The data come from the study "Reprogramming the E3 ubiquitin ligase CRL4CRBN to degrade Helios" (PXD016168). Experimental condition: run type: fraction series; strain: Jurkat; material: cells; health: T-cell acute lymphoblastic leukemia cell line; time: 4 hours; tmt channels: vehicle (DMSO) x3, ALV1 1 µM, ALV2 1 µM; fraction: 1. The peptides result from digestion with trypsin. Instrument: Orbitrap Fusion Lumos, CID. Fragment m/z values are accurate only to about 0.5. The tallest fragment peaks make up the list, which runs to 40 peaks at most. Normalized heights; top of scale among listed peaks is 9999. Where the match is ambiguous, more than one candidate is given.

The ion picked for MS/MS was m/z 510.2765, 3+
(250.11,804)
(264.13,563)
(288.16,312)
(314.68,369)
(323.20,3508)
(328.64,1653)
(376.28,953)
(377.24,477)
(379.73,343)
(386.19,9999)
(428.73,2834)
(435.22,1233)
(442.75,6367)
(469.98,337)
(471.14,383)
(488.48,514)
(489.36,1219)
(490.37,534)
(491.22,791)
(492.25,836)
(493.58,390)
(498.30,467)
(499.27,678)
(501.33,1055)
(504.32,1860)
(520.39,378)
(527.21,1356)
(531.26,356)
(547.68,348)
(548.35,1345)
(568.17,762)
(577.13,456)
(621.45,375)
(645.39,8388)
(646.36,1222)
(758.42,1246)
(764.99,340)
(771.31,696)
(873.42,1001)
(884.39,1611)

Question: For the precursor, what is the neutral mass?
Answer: Computed: 1527.808 Da. Method: (m/z − 1.00728) × 3.

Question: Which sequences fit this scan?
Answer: (tmt)-C(cam)HEDLPLFLR (confidence 0.99)

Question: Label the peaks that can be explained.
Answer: y2+ 288.16, y3+ 435.22, y4+ 548.35, y5+ 645.39, y5++ 323.20, y6+ 758.42, y6++ 379.73, y7+ 873.42, b2+ 527.21, b2++ 264.13, b3++ 328.64, b4+ 771.31, b4++ 386.19, b5+ 884.39, b5++ 442.75, b6++ 491.22, b7++ 547.68, b8++ 621.45, y4-NH3+ 531.26, a2+ 499.27, y7-NH3++ or y7-H2O++ 428.73, prec-H2O+++ 504.32, y5+ M+1 646.36